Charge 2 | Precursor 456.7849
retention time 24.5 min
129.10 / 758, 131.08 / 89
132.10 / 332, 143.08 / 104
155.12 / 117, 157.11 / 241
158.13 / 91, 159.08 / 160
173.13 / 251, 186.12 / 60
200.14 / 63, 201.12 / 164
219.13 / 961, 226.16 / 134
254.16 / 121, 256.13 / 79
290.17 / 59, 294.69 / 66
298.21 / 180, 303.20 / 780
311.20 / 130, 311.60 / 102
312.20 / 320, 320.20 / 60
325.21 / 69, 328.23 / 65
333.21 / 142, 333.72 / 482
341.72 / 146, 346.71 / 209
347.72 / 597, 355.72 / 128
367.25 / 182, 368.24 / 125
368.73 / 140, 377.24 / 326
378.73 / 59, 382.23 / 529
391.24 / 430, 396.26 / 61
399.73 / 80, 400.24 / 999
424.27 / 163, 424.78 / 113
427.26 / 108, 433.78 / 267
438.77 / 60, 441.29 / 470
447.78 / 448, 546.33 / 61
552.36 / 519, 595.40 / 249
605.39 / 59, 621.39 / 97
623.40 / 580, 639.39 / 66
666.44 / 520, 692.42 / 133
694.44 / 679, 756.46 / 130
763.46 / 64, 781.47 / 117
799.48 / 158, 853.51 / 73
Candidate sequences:
#1 RPLGKAASL - almost certain, 99%
Mods: none
Error: -0.0 ppm
Bonds covered: 8 of 8
Protein's organism: Homo sapiens
Precursor neutral mass: 911.555 Da
Residues the ladder does not order: none
Ion assignments: 131.08 is int. AS-CO, 132.10 is y1, 143.08 is int. AA, 158.13 is int. GK-CO, 159.08 is int. AS, 186.12 is int. GK, 200.14 is int. KA, 201.12 is y2-H2O, 219.13 is y2, 254.16 is b2, 290.17 is y3, 303.20 is b6-H2O^2+, 312.20 is b6^2+, 347.72 is b7^2+, 367.25 is b3, 378.73 is y8^2+, 382.23 is b8-H2O^2+, 391.24 is b8^2+, 396.26 is int. PLGK, 424.27 is b4, 447.78 is precursor-H2O^2+, 546.33 is y6, 552.36 is b5, 595.40 is a6, 605.39 is b6-H2O, 623.40 is b6, 666.44 is a7, 694.44 is b7, 756.46 is y8, 763.46 is b8-H2O, 781.47 is b8

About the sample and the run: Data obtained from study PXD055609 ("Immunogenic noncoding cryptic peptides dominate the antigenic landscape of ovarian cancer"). This sample is of Homo sapiens origin. Sample conditions: clinical group: metastatic ovarian cancer; extract: HLA class I immunopeptidome. Proteolytic digestion was not part of the sample preparation. Tandem mass spectra were obtained on Orbitrap Eclipse by means of HCD fragmentation.